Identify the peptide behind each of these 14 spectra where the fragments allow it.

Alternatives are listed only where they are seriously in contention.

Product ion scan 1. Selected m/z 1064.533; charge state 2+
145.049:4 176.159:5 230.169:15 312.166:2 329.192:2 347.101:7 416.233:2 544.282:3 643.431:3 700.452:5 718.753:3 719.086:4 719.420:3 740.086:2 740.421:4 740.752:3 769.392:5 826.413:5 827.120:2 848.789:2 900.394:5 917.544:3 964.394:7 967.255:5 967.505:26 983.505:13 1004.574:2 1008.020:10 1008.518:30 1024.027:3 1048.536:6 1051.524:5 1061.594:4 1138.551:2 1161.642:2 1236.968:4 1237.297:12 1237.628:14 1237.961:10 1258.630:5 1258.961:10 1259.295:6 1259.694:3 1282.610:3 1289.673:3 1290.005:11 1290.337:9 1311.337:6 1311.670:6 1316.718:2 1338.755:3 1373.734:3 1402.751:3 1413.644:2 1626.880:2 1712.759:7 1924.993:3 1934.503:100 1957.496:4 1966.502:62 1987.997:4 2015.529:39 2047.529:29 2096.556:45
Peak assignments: no ion series assigned
Top hit: unidentified

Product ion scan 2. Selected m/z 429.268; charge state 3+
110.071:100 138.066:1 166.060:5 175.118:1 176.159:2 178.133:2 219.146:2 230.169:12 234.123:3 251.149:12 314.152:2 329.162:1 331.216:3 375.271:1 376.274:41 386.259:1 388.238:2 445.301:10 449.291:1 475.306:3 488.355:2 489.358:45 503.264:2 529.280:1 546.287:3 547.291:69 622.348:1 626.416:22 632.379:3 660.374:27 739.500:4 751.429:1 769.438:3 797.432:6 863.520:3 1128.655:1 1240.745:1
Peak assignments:
y1 +K[+229.1629]	376.274
y2 +I	489.358
y3 +H	626.416
y4 +L	739.500
b1 +[+229.1629]-T	331.216
b3 +TD	547.291
b4 +L	660.374
b5 +H	797.432
b3-H2O	529.280
a4	632.379
a5	769.438
internal LH	251.149
H immonium	110.071
cleaved tag	230.169
Top hit: [+229.1629]-TTDLHIK[+229.1629], probable
Elemental formula: C52[13C]8H102N12[15N]2O16 | Calculated monoisotopic mass: 1284.7807 Da | Species: Nematostella vectensis

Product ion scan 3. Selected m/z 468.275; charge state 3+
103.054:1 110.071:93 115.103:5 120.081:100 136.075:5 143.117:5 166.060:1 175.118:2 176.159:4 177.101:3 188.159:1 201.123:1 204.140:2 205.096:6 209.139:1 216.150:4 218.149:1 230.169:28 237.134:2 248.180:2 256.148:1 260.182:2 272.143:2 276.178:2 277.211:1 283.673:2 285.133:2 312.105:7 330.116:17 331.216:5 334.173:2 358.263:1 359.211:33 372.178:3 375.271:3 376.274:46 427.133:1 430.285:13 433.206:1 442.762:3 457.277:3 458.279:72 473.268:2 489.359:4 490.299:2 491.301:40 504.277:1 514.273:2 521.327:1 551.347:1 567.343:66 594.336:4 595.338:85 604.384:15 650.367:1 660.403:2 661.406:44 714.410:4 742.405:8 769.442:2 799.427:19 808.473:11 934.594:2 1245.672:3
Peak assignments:
y1 +K[+229.1629]	376.274
y2 +D	491.301
y3 +I	604.384
y4 +G	661.406
y5 +F	808.473
y6++ +H	473.268
b1 +[+229.1629]-E	359.211
b2 +V	458.279
b3 +H	595.338
b4 +F	742.405
b5 +G	799.427
b7++ +ID	514.273
y1-H2O	358.263
a1	331.216
a2	430.285
a3	567.343
a4	714.410
internal FG-CO	177.101
internal FG	205.096
internal VH-CO	209.139
internal VH	237.134
internal HF	285.133
internal FGID	433.206
H immonium	110.071
F immonium	120.081
cleaved tag	230.169
Top hit: [+229.1629]-EVHFGIDK[+229.1629], secure
Elemental formula: C59[13C]8H105N13[15N]2O17 | Calculated monoisotopic mass: 1401.8022 Da | Species: Nematostella vectensis

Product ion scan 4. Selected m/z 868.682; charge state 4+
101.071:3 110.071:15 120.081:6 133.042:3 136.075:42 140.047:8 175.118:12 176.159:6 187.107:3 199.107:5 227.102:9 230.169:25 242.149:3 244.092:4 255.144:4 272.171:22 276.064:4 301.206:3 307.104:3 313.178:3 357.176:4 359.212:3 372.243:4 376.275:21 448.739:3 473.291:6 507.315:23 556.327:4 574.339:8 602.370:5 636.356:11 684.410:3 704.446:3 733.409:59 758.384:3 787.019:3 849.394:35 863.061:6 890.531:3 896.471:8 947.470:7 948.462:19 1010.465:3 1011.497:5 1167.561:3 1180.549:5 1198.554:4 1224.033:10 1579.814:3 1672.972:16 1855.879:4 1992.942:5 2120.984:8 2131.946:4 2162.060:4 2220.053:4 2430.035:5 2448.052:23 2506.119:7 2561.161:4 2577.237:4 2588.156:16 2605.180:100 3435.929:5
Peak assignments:
y1 +K[+229.1629]	376.275
y2 +M	507.315
y3 +E	636.356
y4 +P	733.409
y5 +Y	896.471
y5++	448.739
y6 +D	1011.497
b1 +[+229.1629]-A	301.206
b2 +A	372.243
b3 +T	473.291
b4 +T	574.339
b6 +C[+57.0215]D	849.394
b7 +V	948.462
b9 +YS	1198.554
b17	2120.984
b18 +V	2220.053
b4-H2O	556.327
b9-H2O	1180.549
internal PE-CO	199.107
internal PE	227.102
internal LQ	242.149
internal QD	244.092
internal C[+57.0215]D	276.064
internal LQD	357.176
Q immonium	101.071
H immonium	110.071
F immonium	120.081
C(cam) immonium	133.042
Y immonium	136.075
cleaved tag	230.169
Top hit: [+229.1629]-AATTC[+57.0215]DVYSLSATHFHEVLQDYPEMK[+229.1629], secure
Elemental formula: C148[13C]8H237N35[15N]2O48S2 | Calculated monoisotopic mass: 3470.6892 Da

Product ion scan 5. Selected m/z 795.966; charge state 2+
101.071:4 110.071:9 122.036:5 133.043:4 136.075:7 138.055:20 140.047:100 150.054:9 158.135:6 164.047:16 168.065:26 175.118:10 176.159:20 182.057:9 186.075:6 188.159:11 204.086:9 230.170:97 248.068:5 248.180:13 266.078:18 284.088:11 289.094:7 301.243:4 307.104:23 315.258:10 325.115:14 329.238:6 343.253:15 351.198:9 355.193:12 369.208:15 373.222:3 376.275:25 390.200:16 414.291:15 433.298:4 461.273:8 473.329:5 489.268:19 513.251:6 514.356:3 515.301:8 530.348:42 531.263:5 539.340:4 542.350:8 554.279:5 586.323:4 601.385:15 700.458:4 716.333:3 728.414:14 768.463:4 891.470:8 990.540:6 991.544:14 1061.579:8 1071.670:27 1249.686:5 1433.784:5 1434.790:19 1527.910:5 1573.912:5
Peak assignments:
y1 +K[+229.1629]	376.275
y2 +G	433.298
y3 +P	530.348
y4 +A	601.385
y5 +V	700.458
b1 +[+229.1629]-L	343.253
b2 +A	414.291
b3 +Q	542.350
b5 +GE	728.414
b6 +Y	891.470
b7 +V	990.540
b8 +A	1061.579
a1	315.258
a3	514.356
Q immonium	101.071
Y immonium	136.075
cleaved tag	230.170
Top hit: [+229.1629]-LAQGEYVAPGK[+229.1629], secure
Elemental formula: C67[13C]8H121N15[15N]2O20 | Calculated monoisotopic mass: 1589.9183 Da | Species: Nematostella vectensis

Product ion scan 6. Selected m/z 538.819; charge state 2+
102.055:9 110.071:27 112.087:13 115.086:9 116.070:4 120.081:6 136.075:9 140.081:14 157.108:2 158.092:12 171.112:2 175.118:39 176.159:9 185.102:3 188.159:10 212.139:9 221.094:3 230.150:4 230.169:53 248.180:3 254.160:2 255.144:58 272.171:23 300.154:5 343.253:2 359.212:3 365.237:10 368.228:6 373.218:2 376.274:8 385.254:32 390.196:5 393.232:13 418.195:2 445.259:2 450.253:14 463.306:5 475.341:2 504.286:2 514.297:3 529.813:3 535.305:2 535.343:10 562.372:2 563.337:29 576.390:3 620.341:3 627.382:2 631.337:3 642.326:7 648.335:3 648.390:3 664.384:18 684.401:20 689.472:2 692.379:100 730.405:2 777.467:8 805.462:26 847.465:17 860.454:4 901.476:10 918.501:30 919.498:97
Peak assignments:
y1 +R	175.118
y2 +P	272.171
y3 +L	385.254
y4 +E	514.297
b3 +[+229.1629]-GLY	563.337
b4 +E	692.379
b5 +L	805.462
y1-H2O	157.108
y1-NH3	158.092
y2-H2O	254.160
y2-NH3	255.144
y3-NH3	368.228
a3	535.343
a4	664.384
a5	777.467
p-H2O++	529.813
E immonium	102.055
R-NH3 immonium	112.087
Y immonium	136.075
cleaved tag	230.169
Top hit: [+229.1629]-GLYELPR, outside chance or [+229.1629]-GYLELPR, outside chance
These differ by one swap of neighbours.

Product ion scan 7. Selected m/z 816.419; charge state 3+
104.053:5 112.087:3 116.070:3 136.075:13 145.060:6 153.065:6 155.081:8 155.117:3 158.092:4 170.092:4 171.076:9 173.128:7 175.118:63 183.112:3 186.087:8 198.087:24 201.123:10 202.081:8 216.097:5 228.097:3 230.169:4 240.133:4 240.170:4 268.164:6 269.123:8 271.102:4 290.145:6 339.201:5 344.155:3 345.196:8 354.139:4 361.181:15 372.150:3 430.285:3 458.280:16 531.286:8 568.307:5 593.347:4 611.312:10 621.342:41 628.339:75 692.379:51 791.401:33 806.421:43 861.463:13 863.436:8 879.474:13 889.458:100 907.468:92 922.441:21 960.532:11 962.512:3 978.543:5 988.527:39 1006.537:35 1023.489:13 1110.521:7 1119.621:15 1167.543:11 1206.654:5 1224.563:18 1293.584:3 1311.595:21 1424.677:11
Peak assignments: no ion series assigned
Top hit: no reliable match

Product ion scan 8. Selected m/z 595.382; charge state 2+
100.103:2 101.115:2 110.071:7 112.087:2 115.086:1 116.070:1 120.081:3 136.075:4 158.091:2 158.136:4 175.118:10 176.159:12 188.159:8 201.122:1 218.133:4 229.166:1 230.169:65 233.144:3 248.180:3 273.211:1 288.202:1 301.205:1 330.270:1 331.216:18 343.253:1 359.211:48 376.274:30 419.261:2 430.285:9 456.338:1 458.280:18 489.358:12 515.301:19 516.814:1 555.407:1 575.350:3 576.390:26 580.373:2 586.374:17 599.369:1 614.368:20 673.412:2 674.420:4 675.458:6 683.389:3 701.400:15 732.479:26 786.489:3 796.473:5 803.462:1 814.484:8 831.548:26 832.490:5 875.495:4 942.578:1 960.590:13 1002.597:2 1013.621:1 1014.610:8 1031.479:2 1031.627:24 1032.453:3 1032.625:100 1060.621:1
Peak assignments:
y1 +K[+229.1629]	376.274
y2 +L	489.358
y3 +S	576.390
y4 +V	675.458
y5 +G	732.479
y6 +V	831.548
b1 +[+229.1629]-E	359.211
b2 +V	458.280
b3 +G	515.301
b4 +V	614.368
b5 +S	701.400
b6 +L	814.484
b5-H2O	683.389
b6-H2O	796.473
a1	331.216
a2	430.285
a6	786.489
p-H2O++	586.374
internal SL	201.122
cleaved tag	230.169
Top hit: [+229.1629]-EVGVSLK[+229.1629], probable
Elemental formula: C48[13C]8H98N10[15N]2O15 | Calculated monoisotopic mass: 1188.7484 Da | Species: Nematostella vectensis

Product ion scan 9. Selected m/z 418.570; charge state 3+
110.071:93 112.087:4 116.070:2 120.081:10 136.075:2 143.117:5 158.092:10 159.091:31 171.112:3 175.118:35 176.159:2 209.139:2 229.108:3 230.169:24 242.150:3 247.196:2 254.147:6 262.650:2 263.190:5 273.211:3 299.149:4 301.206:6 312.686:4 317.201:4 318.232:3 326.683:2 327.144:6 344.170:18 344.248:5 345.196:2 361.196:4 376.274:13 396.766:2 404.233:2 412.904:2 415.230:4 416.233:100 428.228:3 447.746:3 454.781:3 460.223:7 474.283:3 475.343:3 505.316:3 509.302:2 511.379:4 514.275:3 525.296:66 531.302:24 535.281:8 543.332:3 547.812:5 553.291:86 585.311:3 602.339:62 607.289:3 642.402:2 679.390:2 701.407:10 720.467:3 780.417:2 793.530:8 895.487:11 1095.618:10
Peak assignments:
y1 +R	175.118
y2 +W	361.196
y3 +L	474.283
y4 +G	531.302
y5 +A	602.339
y6 +V	701.407
b1 +[+229.1629]-A	301.206
b2 +D	416.233
b3 +H	553.291
b4++ +V	326.683
b6 +AG	780.417
y1-NH3	158.092
y2-NH3	344.170
y4-NH3	514.275
y5-NH3	585.311
b3-H2O	535.281
a1	273.211
a3	525.296
internal VA-CO	143.117
internal VA	171.112
internal AGL	242.150
internal AGLW	428.228
H immonium	110.071
R-NH3 immonium	112.087
W immonium	159.091
cleaved tag	230.169
Top hit: [+229.1629]-ADHVAGLWR, secure
Elemental formula: C54[13C]4H89N16[15N]O14 | Calculated monoisotopic mass: 1252.6879 Da | Species: Nematostella vectensis

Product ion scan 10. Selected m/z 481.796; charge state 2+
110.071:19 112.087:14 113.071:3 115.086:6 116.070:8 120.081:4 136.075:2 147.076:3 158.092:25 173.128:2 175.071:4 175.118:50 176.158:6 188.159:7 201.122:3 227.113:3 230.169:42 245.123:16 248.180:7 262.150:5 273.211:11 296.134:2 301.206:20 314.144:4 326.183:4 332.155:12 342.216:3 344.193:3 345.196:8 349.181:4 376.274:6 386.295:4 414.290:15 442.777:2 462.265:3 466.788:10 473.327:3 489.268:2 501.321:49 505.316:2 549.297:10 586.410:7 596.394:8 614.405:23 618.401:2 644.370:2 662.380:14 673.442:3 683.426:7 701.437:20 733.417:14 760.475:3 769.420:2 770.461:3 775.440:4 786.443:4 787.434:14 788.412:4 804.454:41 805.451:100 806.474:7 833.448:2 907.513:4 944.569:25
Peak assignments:
y1 +R	175.118
y2 +S	262.150
y3 +S	349.181
y4 +I	462.265
y5 +S	549.297
y6 +L	662.380
b1 +[+229.1629]-A	301.206
b2 +L	414.290
b3 +S	501.321
b4 +I	614.405
b5 +S	701.437
y1-NH3	158.092
y2-NH3	245.123
y3-NH3	332.155
y6-H2O	644.370
b4-H2O	596.394
b5-H2O	683.426
b6-H2O	770.461
a1	273.211
a2	386.295
a3	473.327
a4	586.410
a5	673.442
internal SS-CO	147.076
internal LS-CO	173.128
internal SS	175.071
internal LS	201.122
R-NH3 immonium	112.087
cleaved tag	230.169
Top hit: [+229.1629]-ALSISSR, probable
Elemental formula: C38[13C]4H76N11[15N]O13 | Calculated monoisotopic mass: 961.5759 Da | Species: Nematostella vectensis

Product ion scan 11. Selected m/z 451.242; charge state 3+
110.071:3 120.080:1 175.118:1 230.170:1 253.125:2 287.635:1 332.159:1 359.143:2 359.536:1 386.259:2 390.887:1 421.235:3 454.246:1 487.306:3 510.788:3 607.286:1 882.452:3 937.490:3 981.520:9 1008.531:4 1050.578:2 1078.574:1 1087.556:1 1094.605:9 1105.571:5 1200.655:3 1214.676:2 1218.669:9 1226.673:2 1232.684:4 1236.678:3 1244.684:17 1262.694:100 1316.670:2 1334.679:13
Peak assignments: no ion series assigned
Top hit: unknown

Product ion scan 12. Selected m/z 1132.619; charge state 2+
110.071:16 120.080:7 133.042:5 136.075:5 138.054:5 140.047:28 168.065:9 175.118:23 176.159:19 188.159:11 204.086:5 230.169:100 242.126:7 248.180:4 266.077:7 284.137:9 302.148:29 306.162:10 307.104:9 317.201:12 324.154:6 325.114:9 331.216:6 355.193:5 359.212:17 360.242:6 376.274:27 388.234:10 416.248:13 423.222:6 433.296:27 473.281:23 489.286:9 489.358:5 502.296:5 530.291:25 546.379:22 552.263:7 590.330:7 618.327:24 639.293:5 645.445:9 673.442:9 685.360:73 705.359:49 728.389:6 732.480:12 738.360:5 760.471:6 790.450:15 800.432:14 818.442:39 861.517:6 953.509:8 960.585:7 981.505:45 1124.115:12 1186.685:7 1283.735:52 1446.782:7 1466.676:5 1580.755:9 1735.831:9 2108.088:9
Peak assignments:
y1 +K[+229.1629]	376.274
y2 +G	433.296
y3 +L	546.379
y4 +V	645.445
y5 +S	732.480
y6 +E	861.517
y7 +V	960.585
y9 +PE	1186.685
y10 +P	1283.735
b1 +[+229.1629]-S	317.201
b2 +A	388.234
b3 +T	489.286
b4 +E	618.327
b5 +S	705.359
b6 +I	818.442
b7 +Y	981.505
b6-H2O	800.432
a2	360.242
a4	590.330
a6	790.450
a7	953.509
p-NH3++	1124.115
internal PPE	324.154
internal PPEV	423.222
internal PPEVE	552.263
internal PPEVES	639.293
Y immonium	136.075
cleaved tag	230.169
Top hit: [+229.1629]-SATESIYPPEVESVLGK[+229.1629], secure
Elemental formula: C96[13C]8H168N20[15N]2O33 | Calculated monoisotopic mass: 2263.2353 Da | Species: Nematostella vectensis

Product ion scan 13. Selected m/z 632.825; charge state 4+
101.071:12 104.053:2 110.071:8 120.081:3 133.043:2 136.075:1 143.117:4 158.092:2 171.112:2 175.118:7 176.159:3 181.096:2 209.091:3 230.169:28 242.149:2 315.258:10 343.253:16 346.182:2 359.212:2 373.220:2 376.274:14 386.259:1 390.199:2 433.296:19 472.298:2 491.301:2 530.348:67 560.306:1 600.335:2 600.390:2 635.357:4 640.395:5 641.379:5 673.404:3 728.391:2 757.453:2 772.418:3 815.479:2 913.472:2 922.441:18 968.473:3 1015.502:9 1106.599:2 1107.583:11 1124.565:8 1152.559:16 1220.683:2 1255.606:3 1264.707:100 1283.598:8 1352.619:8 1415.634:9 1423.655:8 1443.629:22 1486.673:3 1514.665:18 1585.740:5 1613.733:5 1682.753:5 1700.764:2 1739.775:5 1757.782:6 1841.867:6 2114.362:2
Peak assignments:
y1 +K[+229.1629]	376.274
y2 +G	433.296
y3 +P	530.348
b1 +[+229.1629]-E	359.212
b2 +I	472.298
b3 +Y	635.357
b4 +H	772.418
b7 +GAD	1015.502
b8 +H	1152.559
b9 +M	1283.598
b10 +C[+57.0215]	1443.629
b11 +A	1514.665
b12 +V	1613.733
b13 +S	1700.764
b14 +G	1757.782
y4-H2O	640.395
y4-NH3	641.379
b13-H2O	1682.753
b14-H2O	1739.775
a8	1124.565
a9	1255.606
a10	1415.634
a11	1486.673
a12	1585.740
internal AV-CO	143.117
internal AV	171.112
internal LQ	242.149
Q immonium	101.071
M immonium	104.053
H immonium	110.071
C(cam) immonium	133.043
Y immonium	136.075
cleaved tag	230.169
Top hit: [+229.1629]-EIYHGADHMC[+57.0215]AVSGLQPGK[+229.1629], secure
Elemental formula: C104[13C]8H176N28[15N]2O32S2 | Calculated monoisotopic mass: 2527.2717 Da | Species: Nematostella vectensis

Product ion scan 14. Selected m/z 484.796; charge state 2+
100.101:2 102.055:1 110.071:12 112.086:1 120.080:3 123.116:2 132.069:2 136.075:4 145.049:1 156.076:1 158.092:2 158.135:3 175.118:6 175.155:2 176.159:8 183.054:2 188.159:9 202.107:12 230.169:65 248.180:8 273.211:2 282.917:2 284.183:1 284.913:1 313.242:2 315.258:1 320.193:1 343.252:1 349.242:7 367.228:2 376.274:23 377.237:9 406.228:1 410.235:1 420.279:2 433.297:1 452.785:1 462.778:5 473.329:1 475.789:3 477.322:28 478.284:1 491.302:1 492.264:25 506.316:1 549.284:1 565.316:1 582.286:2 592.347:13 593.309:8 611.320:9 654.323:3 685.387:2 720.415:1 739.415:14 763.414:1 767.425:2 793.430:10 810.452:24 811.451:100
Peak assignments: no ion series assigned
Top hit: unidentified

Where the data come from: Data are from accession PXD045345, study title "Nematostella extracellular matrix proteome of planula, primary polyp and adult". Source organism: Nematostella vectensis. The protease used was trypsin. Instrument | Q Exactive.